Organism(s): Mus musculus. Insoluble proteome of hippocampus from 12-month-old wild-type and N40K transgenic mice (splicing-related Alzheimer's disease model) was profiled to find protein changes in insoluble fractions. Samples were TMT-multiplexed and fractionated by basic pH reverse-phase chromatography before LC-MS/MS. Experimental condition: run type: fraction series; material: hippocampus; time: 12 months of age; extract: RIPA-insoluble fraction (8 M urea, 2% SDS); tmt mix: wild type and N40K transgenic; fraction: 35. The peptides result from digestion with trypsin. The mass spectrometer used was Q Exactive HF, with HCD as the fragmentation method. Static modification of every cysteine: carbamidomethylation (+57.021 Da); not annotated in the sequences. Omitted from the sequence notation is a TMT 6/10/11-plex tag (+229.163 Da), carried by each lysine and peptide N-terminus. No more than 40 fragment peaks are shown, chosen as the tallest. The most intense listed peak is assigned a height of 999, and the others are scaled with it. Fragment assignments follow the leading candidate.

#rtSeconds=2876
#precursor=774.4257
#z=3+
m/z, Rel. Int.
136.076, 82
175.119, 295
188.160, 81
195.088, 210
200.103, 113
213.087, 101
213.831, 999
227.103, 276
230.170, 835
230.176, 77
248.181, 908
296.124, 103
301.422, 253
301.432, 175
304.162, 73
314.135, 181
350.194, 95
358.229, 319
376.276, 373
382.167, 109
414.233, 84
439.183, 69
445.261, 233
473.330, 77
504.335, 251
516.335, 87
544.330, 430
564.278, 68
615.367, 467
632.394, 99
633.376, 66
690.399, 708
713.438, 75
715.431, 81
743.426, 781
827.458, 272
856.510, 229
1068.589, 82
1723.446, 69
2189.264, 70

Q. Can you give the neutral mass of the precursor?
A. M = (m/z − 1.00728) × 3 = 2320.255 Da.

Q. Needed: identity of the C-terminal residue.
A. The residue is lysine (K).

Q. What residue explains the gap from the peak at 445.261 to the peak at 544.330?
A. The peaks are 99.069 apart, matching valine (V) with residue mass 99.068.

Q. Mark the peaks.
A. 376.276 [y1+] | 504.335 [y2+] | 633.376 [y3+] | 690.399 [y4+] | 827.458 [y5+] | 414.233 [y5++] | 358.229 [b1+] | 445.261 [b2+] | 544.330 [b3+] | 615.367 [b4+] | 743.426 [b5+] | 856.510 [b6+] | 1068.589 [b8+] | 516.335 [a3+] | 715.431 [a5+] | 195.088 [HG internal] | 200.103 [AQ internal] | 213.087 [PD internal] | 227.103 [PE internal] | 296.124 [PES-H2O internal] | 314.135 [PES internal] | 439.183 [PDPE internal] | 564.278 [PESLH internal] | 230.170 [whole tag]

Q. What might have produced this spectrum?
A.
1. QSVAQLPDPESLHGEQK, 99%

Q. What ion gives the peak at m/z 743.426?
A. The m/z 743.426 peak is b5+, meaning the first 5 residues (QSVAQ), charge 1+.

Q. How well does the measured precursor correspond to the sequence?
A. Calculated m/z: 774.4216; error: +5.3 ppm.

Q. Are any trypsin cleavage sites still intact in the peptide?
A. The peptide contains none.

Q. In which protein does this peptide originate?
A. Ubiquitin carboxyl-terminal hydrolase 20 (Usp20, Q8C6M1), residues 892 to 908.